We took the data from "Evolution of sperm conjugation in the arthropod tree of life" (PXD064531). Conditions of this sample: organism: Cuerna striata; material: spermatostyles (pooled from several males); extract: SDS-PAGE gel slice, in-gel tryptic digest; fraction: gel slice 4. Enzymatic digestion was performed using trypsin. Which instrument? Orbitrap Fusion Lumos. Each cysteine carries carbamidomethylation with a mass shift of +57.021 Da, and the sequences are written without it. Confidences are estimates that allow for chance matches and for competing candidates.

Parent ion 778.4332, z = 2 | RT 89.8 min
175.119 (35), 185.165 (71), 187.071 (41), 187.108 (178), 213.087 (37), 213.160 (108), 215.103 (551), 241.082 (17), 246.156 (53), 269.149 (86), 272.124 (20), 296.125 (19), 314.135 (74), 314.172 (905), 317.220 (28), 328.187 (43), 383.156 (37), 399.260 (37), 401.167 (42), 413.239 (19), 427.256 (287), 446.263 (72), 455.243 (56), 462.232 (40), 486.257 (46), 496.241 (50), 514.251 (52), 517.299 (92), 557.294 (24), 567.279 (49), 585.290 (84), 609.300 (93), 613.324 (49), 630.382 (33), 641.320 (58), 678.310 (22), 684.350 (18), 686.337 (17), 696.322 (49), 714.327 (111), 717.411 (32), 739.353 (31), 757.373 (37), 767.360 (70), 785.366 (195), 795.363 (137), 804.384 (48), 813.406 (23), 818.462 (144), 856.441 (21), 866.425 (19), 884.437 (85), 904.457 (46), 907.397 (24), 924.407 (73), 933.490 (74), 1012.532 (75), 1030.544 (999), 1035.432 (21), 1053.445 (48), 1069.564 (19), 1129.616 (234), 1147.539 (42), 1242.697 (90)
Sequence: DVVIVPDTSLAEAVK 99%
Precursor mass error: +0.9 ppm | Matched intensity: 69% | Precursor neutral mass: 1554.852 Da
Matched peaks: 317.220 -> y3, 446.263 -> y4, 517.299 -> y5, 630.382 -> y6, 717.411 -> y7, 818.462 -> y8, 933.490 -> y9, 1030.544 -> y10, 1129.616 -> y11, 1242.697 -> y12, 215.103 -> b2, 314.172 -> b3, 427.256 -> b4, 1012.532 -> y10-H2O, 187.108 -> a2, 399.260 -> a4, 185.165 -> internal VI-CO, 213.087 -> internal PD, 213.160 -> internal VI, 272.124 -> internal AEA, 296.125 -> internal PDT-H2O, 314.135 -> internal PDT, 401.167 -> internal PDTS, 514.251 -> internal PDTSL, 585.290 -> internal PDTSLA
Another precursor seems to contribute: AFVHWYVGEGMEEGEFSEAR (3+, m/z 777.34): 175.119 -> y1, 246.156 -> y2, 455.243 -> b4, 462.232 -> y4, 609.300 -> y5, 641.320 -> b5, 795.363 -> y7, 804.384 -> b6, 924.407 -> y8, 1053.445 -> y9